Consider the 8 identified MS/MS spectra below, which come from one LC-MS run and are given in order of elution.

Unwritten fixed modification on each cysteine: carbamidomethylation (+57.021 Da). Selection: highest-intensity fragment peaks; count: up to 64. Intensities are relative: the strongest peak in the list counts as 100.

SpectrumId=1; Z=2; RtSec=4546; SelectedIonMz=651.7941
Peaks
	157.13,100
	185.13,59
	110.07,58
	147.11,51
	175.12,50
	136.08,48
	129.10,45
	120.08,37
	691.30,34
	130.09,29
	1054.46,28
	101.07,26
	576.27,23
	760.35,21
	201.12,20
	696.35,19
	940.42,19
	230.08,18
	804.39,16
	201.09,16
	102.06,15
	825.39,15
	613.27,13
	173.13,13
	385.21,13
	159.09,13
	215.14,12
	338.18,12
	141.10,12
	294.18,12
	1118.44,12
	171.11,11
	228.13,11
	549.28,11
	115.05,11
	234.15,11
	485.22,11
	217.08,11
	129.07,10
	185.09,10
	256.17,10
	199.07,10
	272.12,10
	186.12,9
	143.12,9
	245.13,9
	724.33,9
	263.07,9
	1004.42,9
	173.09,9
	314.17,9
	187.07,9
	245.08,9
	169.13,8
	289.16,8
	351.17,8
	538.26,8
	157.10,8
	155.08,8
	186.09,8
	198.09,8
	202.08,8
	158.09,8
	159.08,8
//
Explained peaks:
- 175.12: y1 +R
- 338.18: y2 +Y
- 485.22: y3 +M(ox)
- 613.27: y4 +Q
- 760.35: y5 +F
- 1004.42: y7 +DE
- 1118.44: y8 +N
- 185.13: b2 +AL
- 158.09: y1-17
- 549.28: y4-64
- 825.39: y6-64
- 940.42: y7-64
- 1054.46: y8-64
- 157.13: a2
- 101.07: Imm-Q
- 102.06: Imm-E
- 120.08: Imm-F
- 136.08: Imm-Y
Hits:
- ALNDEFQM(ox)YR (confidence 99%)
Molecular formula: C56H83N15O19S
Share of listed intensity explained: 42%
Protein match: Cell division cycle 5-like protein (cdc-5l, G5EFC4)

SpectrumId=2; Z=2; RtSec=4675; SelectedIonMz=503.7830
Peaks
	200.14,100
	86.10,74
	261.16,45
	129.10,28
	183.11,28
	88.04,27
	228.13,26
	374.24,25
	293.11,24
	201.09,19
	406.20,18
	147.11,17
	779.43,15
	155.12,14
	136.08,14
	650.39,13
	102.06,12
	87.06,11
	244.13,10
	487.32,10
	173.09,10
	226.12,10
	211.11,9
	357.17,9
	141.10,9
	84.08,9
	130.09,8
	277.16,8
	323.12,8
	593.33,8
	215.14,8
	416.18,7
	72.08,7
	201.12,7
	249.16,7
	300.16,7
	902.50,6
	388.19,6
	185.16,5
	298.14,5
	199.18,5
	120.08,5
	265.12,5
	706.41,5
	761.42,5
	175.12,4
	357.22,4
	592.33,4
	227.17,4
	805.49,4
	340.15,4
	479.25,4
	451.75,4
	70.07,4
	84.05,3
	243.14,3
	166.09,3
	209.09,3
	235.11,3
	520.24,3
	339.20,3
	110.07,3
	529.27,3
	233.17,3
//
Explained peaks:
- 147.11: y1 +K
- 261.16: y2 +N
- 374.24: y3 +I
- 487.32: y4 +I
- 650.39: y5 +Y
- 779.43: y6 +E
- 228.13: b2 +NL
- 520.24: b4 +EY
- 129.10: y1-18
- 130.09: y1-17
- 244.13: y2-17
- 761.42: y6-18
- 211.11: b2-17
- 340.15: b3-17
- 87.06: a1
- 200.14: a2
- 199.18: internal-II-28
- 227.17: internal-II
- 249.16: internal-YI-28
- 265.12: internal-EY-28
- 277.16: internal-YI
- 293.11: internal-EY
- 388.19: internal-LEY-18
- 406.20: internal-LEY
- 84.05: Imm-E-18
- 84.08: Imm-K-17
- 86.10: Imm-L/I
- 102.06: Imm-E
- 136.08: Imm-Y
Hits:
- NLEYIINK (confidence 99%)
Molecular formula: C46H75N11O14
Share of listed intensity explained: 67%
Protein match: Saposin B-type domain-containing protein (spp-15, Q9BIC4)

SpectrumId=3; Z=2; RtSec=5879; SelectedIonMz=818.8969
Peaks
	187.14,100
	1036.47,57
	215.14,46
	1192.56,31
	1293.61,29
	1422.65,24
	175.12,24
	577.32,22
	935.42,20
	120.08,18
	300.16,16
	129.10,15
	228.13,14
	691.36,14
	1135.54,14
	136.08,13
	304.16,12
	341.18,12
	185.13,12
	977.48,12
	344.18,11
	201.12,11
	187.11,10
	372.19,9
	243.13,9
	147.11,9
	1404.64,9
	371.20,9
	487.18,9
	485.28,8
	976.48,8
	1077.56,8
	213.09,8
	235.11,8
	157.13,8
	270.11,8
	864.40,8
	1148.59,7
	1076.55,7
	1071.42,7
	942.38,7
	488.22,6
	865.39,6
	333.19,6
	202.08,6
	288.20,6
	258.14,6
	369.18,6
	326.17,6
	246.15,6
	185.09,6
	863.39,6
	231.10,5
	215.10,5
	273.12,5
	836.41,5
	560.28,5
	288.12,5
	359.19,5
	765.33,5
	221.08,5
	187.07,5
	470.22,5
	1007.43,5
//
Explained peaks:
- 175.12: y1 +R
- 246.15: y2 +A
- 333.19: y3 +S
- 577.32: y5 +PF
- 691.36: y6 +N
- 935.42: y8 +DE
- 1036.47: y9 +T
- 1135.54: y10 +V
- 1192.56: y11 +G
- 1293.61: y12 +T
- 1422.65: y13 +E
- 215.14: b2 +TI
- 344.18: b3 +E
- 1404.64: y13-18
- 326.17: b3-18
- 187.14: a2
- 201.12: internal-VT
- 213.09: internal-ET-18
- 231.10: internal-ET
- 235.11: internal-FS
- 243.13: internal-IE
- 258.14: internal-TGV
- 270.11: internal-ETG-18
- 288.12: internal-ETG
- 359.19: internal-TGVT
- 120.08: Imm-F
Hits:
- TIETGVTDENPFSAR (confidence 99%)
Molecular formula: C69H109N19O27
Share of listed intensity explained: 62%
Protein match: GPI mannosyltransferase pigv-1 (pigv-1, O02164)

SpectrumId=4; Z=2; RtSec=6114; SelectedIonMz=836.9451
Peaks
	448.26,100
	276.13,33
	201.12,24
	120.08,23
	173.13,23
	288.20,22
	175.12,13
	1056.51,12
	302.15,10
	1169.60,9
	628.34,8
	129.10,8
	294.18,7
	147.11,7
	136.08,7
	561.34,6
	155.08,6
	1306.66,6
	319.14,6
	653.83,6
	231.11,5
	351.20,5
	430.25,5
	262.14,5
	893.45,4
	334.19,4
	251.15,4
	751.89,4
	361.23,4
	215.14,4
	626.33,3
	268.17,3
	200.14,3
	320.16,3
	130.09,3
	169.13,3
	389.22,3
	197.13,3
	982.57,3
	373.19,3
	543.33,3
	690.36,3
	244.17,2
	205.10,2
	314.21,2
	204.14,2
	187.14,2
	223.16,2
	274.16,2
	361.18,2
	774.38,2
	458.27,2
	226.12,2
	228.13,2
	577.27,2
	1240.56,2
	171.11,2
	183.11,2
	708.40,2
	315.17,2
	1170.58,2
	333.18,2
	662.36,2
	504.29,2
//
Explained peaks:
- 175.12: y1 +R
- 288.20: y2 +I
- 893.45: y7
- 1056.51: y8 +Y
- 1169.60: y9 +L
- 1306.66: y10 +H
- 653.83: y10^2+
- 751.89: y12^2+ +PV
- 171.11: b2 +VA
- 268.17: b3 +P
- 504.29: b5 +VH
- 136.08: Imm-Y
Hits:
- VAPVHLYNNYVDIR (confidence 99%)
Molecular formula: C77H117N21O21
Share of listed intensity explained: 19%
Protein match: Kynureninase (kynu-1, Q18026)

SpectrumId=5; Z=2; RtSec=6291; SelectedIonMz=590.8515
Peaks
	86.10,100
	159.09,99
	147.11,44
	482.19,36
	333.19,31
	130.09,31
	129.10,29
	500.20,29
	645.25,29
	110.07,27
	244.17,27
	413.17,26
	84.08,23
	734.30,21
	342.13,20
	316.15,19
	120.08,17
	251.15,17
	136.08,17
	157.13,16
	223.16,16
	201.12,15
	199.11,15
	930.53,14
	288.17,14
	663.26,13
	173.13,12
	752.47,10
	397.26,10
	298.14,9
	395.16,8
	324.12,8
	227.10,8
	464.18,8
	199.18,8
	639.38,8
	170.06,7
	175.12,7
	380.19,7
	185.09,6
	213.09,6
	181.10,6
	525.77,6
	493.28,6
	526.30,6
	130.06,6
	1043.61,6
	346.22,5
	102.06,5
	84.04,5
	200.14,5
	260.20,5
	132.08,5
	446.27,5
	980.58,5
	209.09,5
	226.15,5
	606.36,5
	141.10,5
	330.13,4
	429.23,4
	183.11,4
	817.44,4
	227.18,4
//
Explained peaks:
- 147.11: y1 +K
- 260.20: y2 +L
- 397.26: y3 +H
- 526.30: y4 +E
- 639.38: y5 +L
- 752.47: y6 +I
- 980.58: y8 +DI
- 201.12: b2 +LS
- 316.15: b3 +D
- 429.23: b4 +I
- 129.10: y1-18
- 130.09: y1-17
- 183.11: b2-18
- 298.14: b3-18
- 173.13: a2
- 380.19: internal-LEH
- 84.04: Imm-E-18
- 84.08: Imm-K-17
- 86.10: Imm-L/I
- 102.06: Imm-E
- 110.07: Imm-H
Hits:
- LSDIILEHLK (confidence 99%)
Molecular formula: C54H93N13O16
Share of listed intensity explained: 39%
Protein match: Ig-like domain-containing protein (mrps-27, G5ECC9)
Probable second peptide in the scan: HLLELIESAR (2+, m/z 590.84): y1 175.12, b2 251.15, b4 493.28, b5 606.36, y7 817.44, y8 930.53, y9 1043.61

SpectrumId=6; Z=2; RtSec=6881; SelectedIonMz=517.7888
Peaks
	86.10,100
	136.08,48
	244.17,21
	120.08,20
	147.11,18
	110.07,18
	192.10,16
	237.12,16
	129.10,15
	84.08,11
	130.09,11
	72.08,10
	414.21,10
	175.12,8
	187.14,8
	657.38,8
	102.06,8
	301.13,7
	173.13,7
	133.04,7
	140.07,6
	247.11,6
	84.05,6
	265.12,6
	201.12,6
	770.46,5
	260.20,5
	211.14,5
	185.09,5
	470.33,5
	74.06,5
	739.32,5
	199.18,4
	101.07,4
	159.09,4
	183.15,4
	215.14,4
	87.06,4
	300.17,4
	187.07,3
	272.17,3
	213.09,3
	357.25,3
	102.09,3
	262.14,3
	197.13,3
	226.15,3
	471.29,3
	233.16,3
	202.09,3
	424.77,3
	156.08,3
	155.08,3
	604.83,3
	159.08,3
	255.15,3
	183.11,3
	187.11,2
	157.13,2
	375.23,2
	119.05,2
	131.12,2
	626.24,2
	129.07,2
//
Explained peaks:
- 147.11: y1 +K
- 244.17: y2 +P
- 357.25: y3 +L
- 657.38: y5 +WN
- 770.46: y6 +I
- 265.12: b2 +YT
- 129.10: y1-18
- 130.09: y1-17
- 226.15: y2-18
- 247.11: b2-18
- 237.12: a2
- 183.15: internal-LP-28
- 187.14: internal-TI-28
- 197.13: internal-TI-18
- 211.14: internal-LP
- 215.14: internal-TI
- 272.17: internal-IW-28
- 300.17: internal-IW
- 301.13: internal-WN
- 414.21: internal-IWN
- 74.06: Imm-T
- 84.08: Imm-K-17
- 86.10: Imm-L/I
- 87.06: Imm-N
- 136.08: Imm-Y
- 159.09: Imm-W
Hits:
- YTIWNLPK (confidence 99%)
Molecular formula: C51H75N11O12
Share of listed intensity explained: 63%
Protein match: Uncharacterized protein F42A8.1 (F42A8.1, Q09321)

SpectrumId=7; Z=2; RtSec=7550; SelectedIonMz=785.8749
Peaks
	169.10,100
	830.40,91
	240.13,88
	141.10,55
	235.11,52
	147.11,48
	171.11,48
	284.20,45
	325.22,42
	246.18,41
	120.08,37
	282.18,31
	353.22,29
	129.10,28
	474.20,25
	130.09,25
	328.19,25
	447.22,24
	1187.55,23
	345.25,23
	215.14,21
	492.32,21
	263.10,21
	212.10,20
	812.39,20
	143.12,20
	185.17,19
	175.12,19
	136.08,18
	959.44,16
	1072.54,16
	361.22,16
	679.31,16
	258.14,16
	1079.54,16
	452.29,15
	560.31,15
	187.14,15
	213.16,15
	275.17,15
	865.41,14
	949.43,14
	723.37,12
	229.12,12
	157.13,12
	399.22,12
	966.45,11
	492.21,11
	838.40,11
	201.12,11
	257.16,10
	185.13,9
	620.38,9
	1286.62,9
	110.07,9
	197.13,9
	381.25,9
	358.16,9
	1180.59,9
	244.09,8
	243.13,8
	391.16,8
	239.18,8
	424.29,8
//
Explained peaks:
- 147.11: y1 +K
- 275.17: y2 +Q
- 447.22: y4 +GD
- 560.31: y5 +L
- 723.37: y6 +Y
- 838.40: y7 +D
- 966.45: y8 +Q
- 1079.54: y9 +I
- 1180.59: y10 +T
- 263.10: b2 +DF
- 391.16: b3 +Q
- 492.21: b4 +T
- 129.10: y1-18
- 130.09: y1-17
- 257.16: y2-18
- 258.14: y2-17
- 949.43: y8-17
- 474.20: b4-18
- 235.11: a2
- 120.08: Imm-F
- 136.08: Imm-Y
Hits:
- DFQTIQDYLGDQK (confidence 99%)
Molecular formula: C69H103N17O25
Share of listed intensity explained: 29%
Protein match: CaDmium Responsive (cdr-2, G5ECX9)

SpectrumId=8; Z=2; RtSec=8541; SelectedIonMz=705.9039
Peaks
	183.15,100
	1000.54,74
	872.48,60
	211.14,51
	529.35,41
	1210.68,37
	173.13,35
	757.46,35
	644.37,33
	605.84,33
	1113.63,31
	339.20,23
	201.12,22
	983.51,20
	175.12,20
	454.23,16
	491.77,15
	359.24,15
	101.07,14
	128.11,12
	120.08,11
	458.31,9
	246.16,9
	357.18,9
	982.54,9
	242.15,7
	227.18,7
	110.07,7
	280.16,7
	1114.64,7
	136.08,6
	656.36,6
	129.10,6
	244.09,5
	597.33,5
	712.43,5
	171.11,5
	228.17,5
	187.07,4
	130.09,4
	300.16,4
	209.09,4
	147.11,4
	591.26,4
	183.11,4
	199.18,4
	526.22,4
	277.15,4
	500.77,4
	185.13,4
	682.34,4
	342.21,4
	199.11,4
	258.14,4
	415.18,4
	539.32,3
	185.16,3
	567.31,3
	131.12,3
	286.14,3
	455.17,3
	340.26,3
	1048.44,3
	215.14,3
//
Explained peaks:
- 175.12: y1 +R
- 246.16: y2 +A
- 359.24: y3 +L
- 458.31: y4 +V
- 529.35: y5 +A
- 644.37: y6 +D
- 757.46: y7 +L
- 872.48: y8 +D
- 1000.54: y9 +Q
- 500.77: y9^2+
- 1113.63: y10 +L
- 1210.68: y11 +P
- 605.84: y11^2+
- 656.36: y12^2+ +T
- 201.12: b2 +VT
- 539.32: b5 +PLQ
- 342.21: y3-17
- 982.54: y9-18
- 983.51: y9-17
- 491.77: y9-18^2+
- 597.33: y11-17^2+
- 183.11: b2-18
- 280.16: b3-18
- 173.13: a2
- 171.11: internal-AV
- 183.15: internal-PL-28
- 185.13: internal-LA
- 187.07: internal-DA
- 199.11: internal-TP
- 211.14: internal-PL
- 242.15: internal-LQ
- 244.09: internal-QD
- 286.14: internal-DAV
- 300.16: internal-LDA
- 339.20: internal-PLQ
- 357.18: internal-LQD
- 415.18: internal-DLDA
- 454.23: internal-PLQD
- 567.31: internal-PLQDL
- 682.34: internal-PLQDLD
- 101.07: Imm-Q
Hits:
- VTPLQDLDAVLAR (confidence 99%)
Molecular formula: C62H107N17O20
Share of listed intensity explained: 87%
Protein match: N-acyl-aliphatic-L-amino acid amidohydrolase (C06A6.4, Q5WRS4)

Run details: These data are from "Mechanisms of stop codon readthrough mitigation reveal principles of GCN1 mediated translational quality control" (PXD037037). The study's record names Caenorhabditis elegans and Homo sapiens. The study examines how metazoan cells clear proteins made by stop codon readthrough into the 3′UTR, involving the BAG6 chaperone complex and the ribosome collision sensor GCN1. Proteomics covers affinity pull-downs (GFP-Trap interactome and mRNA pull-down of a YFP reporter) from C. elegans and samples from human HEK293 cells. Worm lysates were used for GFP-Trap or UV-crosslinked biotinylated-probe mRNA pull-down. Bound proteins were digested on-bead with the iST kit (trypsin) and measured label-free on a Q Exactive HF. Cleaved with trypsin. Instrument: Q Exactive HF, HCD.